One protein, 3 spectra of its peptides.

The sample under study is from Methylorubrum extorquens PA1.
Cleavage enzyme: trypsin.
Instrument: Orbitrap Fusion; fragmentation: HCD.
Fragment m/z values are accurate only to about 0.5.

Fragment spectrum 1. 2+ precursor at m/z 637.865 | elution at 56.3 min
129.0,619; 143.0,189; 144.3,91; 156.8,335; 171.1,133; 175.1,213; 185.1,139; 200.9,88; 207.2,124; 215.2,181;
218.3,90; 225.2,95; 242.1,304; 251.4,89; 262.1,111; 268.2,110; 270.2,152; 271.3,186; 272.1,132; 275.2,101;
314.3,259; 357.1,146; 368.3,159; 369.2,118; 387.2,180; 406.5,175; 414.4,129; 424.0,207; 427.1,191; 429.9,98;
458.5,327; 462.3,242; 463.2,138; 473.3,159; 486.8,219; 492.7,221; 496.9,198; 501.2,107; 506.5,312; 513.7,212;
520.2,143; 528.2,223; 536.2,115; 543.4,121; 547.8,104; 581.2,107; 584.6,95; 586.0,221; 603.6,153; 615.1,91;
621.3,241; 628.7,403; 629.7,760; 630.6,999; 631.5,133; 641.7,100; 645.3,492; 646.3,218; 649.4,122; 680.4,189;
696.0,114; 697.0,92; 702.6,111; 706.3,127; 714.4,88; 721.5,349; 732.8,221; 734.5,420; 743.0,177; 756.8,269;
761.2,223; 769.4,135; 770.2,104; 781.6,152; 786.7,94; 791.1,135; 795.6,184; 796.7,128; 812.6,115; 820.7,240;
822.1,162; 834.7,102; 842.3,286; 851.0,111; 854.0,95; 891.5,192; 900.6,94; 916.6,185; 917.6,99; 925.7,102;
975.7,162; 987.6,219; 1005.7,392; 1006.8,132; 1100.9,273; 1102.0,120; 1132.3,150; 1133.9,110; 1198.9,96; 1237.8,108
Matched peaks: 630.6 -> y6 | 129.0 -> a1 | 645.3 -> b5 | 628.7 -> precursor-18^2 | 1005.7 -> y9 | 242.1 -> a2 | 987.6 -> b9 | 646.3 -> b5 M+1 | 175.1 -> y1 | 271.3 -> y2-17 | 916.6 -> b8 | 270.2 -> b2 | 631.5 -> y6 M+1 | 1006.8 -> y9 M+1 | 543.4 -> y5 | 917.6 -> b8 M+1
Interpretation: RLPYDSLAALR, very high

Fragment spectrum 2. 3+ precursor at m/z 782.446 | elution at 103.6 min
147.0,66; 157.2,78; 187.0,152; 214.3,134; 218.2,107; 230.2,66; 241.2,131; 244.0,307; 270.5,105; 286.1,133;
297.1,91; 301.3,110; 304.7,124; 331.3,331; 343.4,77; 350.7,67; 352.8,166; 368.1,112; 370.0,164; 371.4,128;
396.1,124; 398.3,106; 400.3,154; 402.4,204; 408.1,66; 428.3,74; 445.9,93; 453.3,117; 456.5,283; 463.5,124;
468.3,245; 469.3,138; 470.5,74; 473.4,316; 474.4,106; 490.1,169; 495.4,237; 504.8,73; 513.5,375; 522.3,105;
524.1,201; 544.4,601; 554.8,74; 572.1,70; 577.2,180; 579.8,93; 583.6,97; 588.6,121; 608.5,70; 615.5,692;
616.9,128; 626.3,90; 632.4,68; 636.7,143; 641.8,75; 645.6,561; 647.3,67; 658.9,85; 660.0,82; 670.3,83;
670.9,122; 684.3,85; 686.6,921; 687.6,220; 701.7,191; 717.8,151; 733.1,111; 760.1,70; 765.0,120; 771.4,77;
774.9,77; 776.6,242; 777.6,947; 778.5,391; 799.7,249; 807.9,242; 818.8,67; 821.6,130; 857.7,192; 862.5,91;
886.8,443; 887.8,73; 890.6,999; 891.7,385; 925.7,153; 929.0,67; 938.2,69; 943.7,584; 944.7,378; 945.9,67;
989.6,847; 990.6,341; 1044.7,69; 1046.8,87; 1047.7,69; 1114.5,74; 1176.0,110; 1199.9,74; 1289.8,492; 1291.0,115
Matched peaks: 890.6 -> b8 | 777.6 -> b7 | 686.6 -> y8 | 989.6 -> b9 | 615.5 -> y7 | 544.4 -> y6 | 943.7 -> y11 | 645.6 -> b13^2 | 1289.8 -> b13 | 886.8 -> y10 | 778.5 -> b7 M+1 | 891.7 -> b8 M+1 | 944.7 -> y11 M+1 | 990.6 -> b9 M+1 | 331.3 -> y3 | 473.4 -> y5 | 799.7 -> y9 | 468.3 -> b4 | 495.4 -> b9^2 | 687.6 -> y8 M+1 | 402.4 -> y4 | 524.1 -> b10^2 | 400.3 -> y9^2 | 821.6 -> b17-18^2 | 616.9 -> b12^2 | 588.6 -> b11^2 | 218.2 -> y2 | 474.4 -> y5 M+1 | 445.9 -> b8^2 | 1046.8 -> b10 | 887.8 -> y10 M+1 | 1047.7 -> b10 M+1
Interpretation: (pyro)-QAERPLVIVGEGGLGSLAAAAALAK, very high

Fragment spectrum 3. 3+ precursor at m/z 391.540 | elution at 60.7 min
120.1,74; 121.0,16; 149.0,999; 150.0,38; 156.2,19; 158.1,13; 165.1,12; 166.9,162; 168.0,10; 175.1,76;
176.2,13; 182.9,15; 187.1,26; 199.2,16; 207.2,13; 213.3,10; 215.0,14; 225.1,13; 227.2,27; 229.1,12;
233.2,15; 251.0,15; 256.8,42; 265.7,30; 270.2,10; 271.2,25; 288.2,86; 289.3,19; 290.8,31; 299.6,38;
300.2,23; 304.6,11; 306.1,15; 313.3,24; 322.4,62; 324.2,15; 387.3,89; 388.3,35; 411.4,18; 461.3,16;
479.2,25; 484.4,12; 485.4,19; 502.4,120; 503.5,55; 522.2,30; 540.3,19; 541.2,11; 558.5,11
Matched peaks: 502.4 -> y4 | 387.3 -> y3 | 288.2 -> y2 | 175.1 -> y1 | 120.1 -> F immonium | 503.5 -> y4 M+1 | 187.1 -> b2
Interpretation: GEHSFLDVLR, very high

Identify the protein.
NADH-quinone oxidoreductase (KEC54_06145, A0AAX3WHX7).

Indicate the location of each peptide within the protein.
GEHSFLDVLR (435-444), QAERPLVIVGEGGLGSLAAAAALAK (445-469), RLPYDSLAALR (602-612).

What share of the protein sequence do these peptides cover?
Sequence coverage is 7% (46 of 688 residues).